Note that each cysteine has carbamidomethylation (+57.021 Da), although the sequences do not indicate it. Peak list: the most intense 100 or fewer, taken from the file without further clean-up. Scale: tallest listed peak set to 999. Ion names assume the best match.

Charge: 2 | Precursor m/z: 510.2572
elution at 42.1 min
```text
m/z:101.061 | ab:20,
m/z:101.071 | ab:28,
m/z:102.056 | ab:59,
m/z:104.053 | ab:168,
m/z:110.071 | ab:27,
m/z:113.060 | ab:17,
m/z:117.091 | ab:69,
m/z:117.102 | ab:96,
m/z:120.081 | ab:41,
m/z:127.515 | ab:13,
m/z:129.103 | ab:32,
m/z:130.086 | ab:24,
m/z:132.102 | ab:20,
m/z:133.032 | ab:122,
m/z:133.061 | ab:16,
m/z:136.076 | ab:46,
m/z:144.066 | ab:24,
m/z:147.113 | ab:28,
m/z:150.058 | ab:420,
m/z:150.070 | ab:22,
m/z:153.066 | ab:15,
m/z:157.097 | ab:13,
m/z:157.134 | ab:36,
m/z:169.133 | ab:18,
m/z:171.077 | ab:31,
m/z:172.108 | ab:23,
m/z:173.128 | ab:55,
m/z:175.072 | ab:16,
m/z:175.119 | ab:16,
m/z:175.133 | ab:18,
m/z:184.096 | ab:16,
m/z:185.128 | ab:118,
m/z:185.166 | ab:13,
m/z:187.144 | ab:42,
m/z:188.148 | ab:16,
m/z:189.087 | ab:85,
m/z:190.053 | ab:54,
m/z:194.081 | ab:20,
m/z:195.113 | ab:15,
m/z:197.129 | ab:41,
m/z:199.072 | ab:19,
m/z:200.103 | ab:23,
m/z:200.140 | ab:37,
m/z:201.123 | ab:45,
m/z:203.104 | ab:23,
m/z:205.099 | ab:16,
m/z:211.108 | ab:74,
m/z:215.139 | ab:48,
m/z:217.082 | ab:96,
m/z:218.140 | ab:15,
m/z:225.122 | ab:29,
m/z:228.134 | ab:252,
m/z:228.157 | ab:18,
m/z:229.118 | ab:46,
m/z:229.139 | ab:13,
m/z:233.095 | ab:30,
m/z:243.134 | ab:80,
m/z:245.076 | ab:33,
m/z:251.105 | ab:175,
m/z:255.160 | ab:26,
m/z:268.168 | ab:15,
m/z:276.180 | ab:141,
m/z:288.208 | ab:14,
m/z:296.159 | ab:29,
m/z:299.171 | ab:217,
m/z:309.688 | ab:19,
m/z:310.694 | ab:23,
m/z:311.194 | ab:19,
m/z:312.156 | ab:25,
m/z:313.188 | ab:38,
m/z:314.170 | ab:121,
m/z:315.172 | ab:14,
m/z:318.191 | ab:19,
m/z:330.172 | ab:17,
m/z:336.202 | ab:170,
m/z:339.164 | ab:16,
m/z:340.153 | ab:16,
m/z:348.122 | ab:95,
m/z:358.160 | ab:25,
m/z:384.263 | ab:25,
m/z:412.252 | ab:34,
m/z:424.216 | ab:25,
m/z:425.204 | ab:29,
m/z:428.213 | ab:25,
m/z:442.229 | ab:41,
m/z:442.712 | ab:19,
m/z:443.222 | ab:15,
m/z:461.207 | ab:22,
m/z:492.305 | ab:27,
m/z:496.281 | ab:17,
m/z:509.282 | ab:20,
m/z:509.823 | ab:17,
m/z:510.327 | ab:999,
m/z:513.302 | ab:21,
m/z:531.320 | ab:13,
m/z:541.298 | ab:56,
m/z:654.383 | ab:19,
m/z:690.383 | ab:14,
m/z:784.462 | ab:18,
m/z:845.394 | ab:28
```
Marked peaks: 101.071 (imm. Q) | 102.056 (imm. E) | 104.053 (imm. M) | 150.058 (y1) | 200.140 (a2) | 211.108 (b2-NH3) | 228.134 (b2) | 229.139 (b2 13C) | 233.095 (y2-H2O) | 251.105 (y2) | 296.159 (internal ALE-H2O) | 299.171 (b3) | 313.188 (internal QAL) | 314.170 (internal ALE) | 315.172 (internal ALE 13C) | 340.153 (internal EID-H2O) | 348.122 (y3-H2O) | 358.160 (internal EID) | 384.263 (a4) | 412.252 (b4) | 442.229 (internal QALE) | 461.207 (y4-H2O) | 513.302 (a5) | 541.298 (b5) | 654.383 (b6)
Proposed peptides:
1. VQALEIDTM	99%
Formula: C43H74N10O16S
Monoisotopic mass: 1018.5005 Da
Mass error: -0.6 ppm
Share of listed intensity explained: 36%
Bonds covered: 7 of 8
Precursor neutral mass: 1018.500 Da
Specificity: one end was not made by the enzyme

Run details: The enzyme used for digestion was trypsin. Instrument: Q Exactive HF, HCD.